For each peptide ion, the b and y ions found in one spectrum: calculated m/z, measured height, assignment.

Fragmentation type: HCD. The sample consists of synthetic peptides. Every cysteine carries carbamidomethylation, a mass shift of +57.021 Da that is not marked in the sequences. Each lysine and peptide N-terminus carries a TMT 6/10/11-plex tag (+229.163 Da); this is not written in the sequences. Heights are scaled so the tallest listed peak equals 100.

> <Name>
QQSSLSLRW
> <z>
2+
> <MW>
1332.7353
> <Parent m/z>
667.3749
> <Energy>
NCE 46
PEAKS
205.097;17% "y1",358.229;61% "b1",361.198;14% "y2",486.287;51% "b2",573.319;36% "b3",660.351;100% "b4",674.398;10% "y5",773.435;41% "b5"
860.468;36% "b6",976.521;12% "y8"
$$$$

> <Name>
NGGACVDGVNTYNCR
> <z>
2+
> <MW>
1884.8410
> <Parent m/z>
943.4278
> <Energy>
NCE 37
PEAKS
175.119;17% "y1",335.150;8% "y2",344.213;24% "b1",401.235;9% "b2",449.193;9% "y3",458.256;14% "b3",529.293;16% "b4",612.256;6% "y4"
689.324;23% "b5",713.304;7% "y5",788.392;12% "b6",827.346;8% "y6",903.419;52% "b7",926.415;3% "y7",960.441;25% "b8",983.436;100% "y8"
1059.509;13% "b9",1098.463;11% "y9",1173.552;9% "b10",1197.532;7% "y10",1274.600;3% "b11",1357.562;7% "y11",1428.599;3% "y12",1485.621;5% "y13"
1542.642;7% "y14"
$$$$

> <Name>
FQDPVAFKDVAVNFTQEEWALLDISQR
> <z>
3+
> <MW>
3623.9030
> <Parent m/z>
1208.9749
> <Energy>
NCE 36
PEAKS
175.119;19% "y1",303.178;3% "y2",377.239;13% "b1",390.210;11% "y3",503.294;45% "y4",505.297;18% "b2",618.321;12% "y5",620.324;100% "b3"
696.408;8% "b8^2",731.405;8% "y6",753.922;41% "b9^2",803.456;19% "b10^2",816.445;9% "b5",838.974;33% "b11^2",844.489;9% "y7",888.508;23% "b12^2"
915.526;16% "y8",945.530;19% "b13^2",1019.064;7% "b14^2",1034.551;4% "b7",1069.588;6% "b15^2",1101.605;14% "y9",1133.617;6% "b16^2",1230.648;12% "y10"
1262.660;15% "b18^2",1359.690;10% "y11",1503.300;11% "y24^2",1504.302;15% "b22^2",1588.797;6% "y13",1735.865;7% "y14"
$$$$

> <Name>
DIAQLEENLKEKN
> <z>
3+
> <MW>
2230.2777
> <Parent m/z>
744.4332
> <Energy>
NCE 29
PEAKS
133.061;2% "y1",345.197;100% "b1",458.281;52% "b2",488.813;22% "y4^2",490.319;42% "y2",529.318;41% "b3",545.355;32% "y5^2",602.377;67% "y6^2"
619.361;35% "y3",657.377;53% "b4",666.898;56% "y7^2",731.419;25% "y8^2",770.461;26% "b5",787.961;23% "y9^2",806.969;33% "b10^2",851.991;15% "y10^2"
871.490;31% "b11^2",887.509;38% "y11^2",899.504;23% "b6",944.051;21% "y12^2",976.619;11% "y4",1028.546;40% "b7",1142.589;7% "b8",1203.746;4% "y6"
1255.673;6% "b9"
$$$$

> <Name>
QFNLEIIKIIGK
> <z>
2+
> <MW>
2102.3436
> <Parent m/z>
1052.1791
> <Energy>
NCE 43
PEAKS
358.229;97% "b1",376.276;33% "y1",433.297;54% "y2",505.297;32% "b2",546.381;40% "y3",619.340;68% "b3",621.949;4% "y7^2",659.465;27% "y4"
722.950;28% "b8^2",732.424;32% "b4",779.492;13% "b9^2",861.467;100% "b5",974.551;45% "b6",1016.723;21% "y5",1087.635;28% "b7",1129.807;9% "y6"
1242.891;7% "y7",1444.893;7% "b8"
$$$$

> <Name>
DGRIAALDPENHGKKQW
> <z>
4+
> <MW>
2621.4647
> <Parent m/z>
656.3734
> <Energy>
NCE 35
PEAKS
279.664;5% "b3^2",345.197;7% "b1",371.724;2% "b5^2",407.243;3% "b6^2",463.785;3% "b7^2",521.298;100% "b8^2",527.968;7% "y9^3",552.850;8% "y5^2"
621.380;6% "y6^2",634.346;5% "b10^2",678.401;6% "y7^2",690.414;3% "y3",691.367;4% "b11^2",742.922;1% "y8^2",760.099;6% "y16^3",791.449;46% "y9^2"
848.962;2% "y10^2",905.504;3% "y11^2",1041.589;8% "b8",1104.693;1% "y5"
$$$$

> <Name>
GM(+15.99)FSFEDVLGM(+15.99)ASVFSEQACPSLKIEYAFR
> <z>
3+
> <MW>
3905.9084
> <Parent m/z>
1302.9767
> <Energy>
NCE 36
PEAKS
175.119;49% "y1",287.192;11% "b1",393.224;23% "y3",434.227;14% "b2",556.288;51% "y4",581.295;11% "b3",634.882;14% "y8^2",668.328;20% "b4"
685.330;26% "y5",726.924;66% "y10^2",798.414;37% "y6",806.940;31% "y11^2",815.396;17% "b5",842.458;31% "y12^2",906.487;34% "y13^2",944.439;14% "b6"
971.009;20% "y14^2",1014.525;43% "y15^2",1059.465;86% "b7",1088.059;43% "y16^2",1137.593;17% "y17^2",1155.672;43% "y7",1158.534;60% "b8",1181.109;20% "y18^2"
1216.628;23% "y19^2",1271.618;80% "b9",1328.639;20% "b10",1452.841;100% "y10",1612.872;34% "y11",1683.909;29% "y12"
$$$$

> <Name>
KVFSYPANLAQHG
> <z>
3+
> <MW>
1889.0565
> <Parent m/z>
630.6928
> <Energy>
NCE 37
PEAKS
213.098;55% "y2",294.218;8% "b1^2",341.157;4% "y3",343.752;6% "b2^2",412.194;3% "y4",417.286;12% "b3^2",460.802;21% "b4^2",542.334;60% "b5^2"
587.428;7% "b1",590.860;6% "b6^2",626.379;49% "b7^2",683.400;100% "b8^2",686.497;4% "b2",739.942;21% "b9^2",775.461;8% "b10^2",807.411;2% "y8"
833.565;4% "b3",920.597;7% "b4",1083.660;10% "b5",1251.750;2% "b7",1365.793;3% "b8"
$$$$

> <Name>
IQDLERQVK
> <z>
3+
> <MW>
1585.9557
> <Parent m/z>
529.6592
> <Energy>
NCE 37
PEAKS
343.254;18% "b1",376.276;42% "y1",380.256;22% "y4^2",444.777;4% "y5^2",471.313;13% "b2",475.344;25% "y2",492.787;15% "b6^2",501.319;100% "y6^2"
556.817;7% "b7^2",558.832;4% "y7^2",586.340;92% "b3",603.403;25% "y3",606.351;6% "b8^2",622.862;14% "y8^2",699.424;18% "b4",828.466;17% "b5"
$$$$